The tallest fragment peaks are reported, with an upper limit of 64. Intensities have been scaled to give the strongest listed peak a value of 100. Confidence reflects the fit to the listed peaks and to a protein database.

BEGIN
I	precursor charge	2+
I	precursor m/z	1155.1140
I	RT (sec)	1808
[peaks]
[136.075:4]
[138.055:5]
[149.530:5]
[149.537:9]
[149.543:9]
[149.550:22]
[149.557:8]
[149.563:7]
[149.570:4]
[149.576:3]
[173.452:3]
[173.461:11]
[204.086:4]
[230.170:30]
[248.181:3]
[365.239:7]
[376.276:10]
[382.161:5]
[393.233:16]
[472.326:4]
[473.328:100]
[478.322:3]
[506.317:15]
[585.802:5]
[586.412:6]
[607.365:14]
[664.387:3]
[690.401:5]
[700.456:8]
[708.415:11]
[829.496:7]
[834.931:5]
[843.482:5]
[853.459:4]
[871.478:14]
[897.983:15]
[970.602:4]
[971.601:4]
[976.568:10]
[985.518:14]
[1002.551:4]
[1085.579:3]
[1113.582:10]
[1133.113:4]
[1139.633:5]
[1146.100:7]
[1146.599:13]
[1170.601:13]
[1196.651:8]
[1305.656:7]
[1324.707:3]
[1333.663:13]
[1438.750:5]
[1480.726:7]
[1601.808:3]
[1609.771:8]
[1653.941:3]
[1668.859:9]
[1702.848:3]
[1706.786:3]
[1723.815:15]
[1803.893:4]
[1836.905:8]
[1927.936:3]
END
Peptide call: [TMT6plex]-YLTTYNQGYFENIPK[TMT6plex], very strong, 99%
Mods: a TMT 6/10/11-plex tag on the N-terminus and a TMT 6/10/11-plex tag on K15; Molecular formula: C103[13C]8H163N21[15N]2O30; Error: -0.5 ppm; Backbone bonds with an ion: 14 of 14; From protein: Stabilizer of axonemal microtubules 4 (SAXO4, Q7Z5V6); Protein's organism: Homo sapiens; Order not shown by the fragments: none
Labelled peaks: imm. Y = 136.075 | intact tag = 230.170 | a1 = 365.239 | y1 = 376.276 | b1 = 393.233 | y2 = 473.328 | a2 = 478.322 | b2 = 506.317 | y3 = 586.412 | b3 = 607.365 | b4-18 = 690.401 | y4 = 700.456 | b4 = 708.415 | y5 = 829.496 | a5 = 843.482 | b5-18 = 853.459 | b5 = 871.478 | y6 = 976.568 | b6 = 985.518 | a7 = 1085.579 | b7 = 1113.582 | y7 = 1139.633 | parent-18^2 = 1146.100 | parent-17^2 = 1146.599 | b8 = 1170.601 | y8 = 1196.651 | y9 = 1324.707 | b9 = 1333.663 | y10 = 1438.750 | b10 = 1480.726 | y11 = 1601.808 | b11 = 1609.771 | y12 = 1702.848 | b12-17 = 1706.786 | b12 = 1723.815 | y13 = 1803.893 | b13 = 1836.905

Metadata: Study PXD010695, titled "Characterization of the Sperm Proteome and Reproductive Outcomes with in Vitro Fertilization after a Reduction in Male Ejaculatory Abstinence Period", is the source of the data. Species of origin: Homo sapiens. The study asks why semen from a short ejaculatory abstinence gives better sperm quality and IVF outcomes. Normal men gave a semen sample after 3–7 days of abstinence and a second one after 1–3 hours, and sperm proteomes and protein lysine modifications were compared between the two abstinence periods. Experimental condition: material: sperm from semen; clinical group: normal. Digestion of the proteins employed trypsin. MS2 spectra: HCD, acquired on Orbitrap Fusion.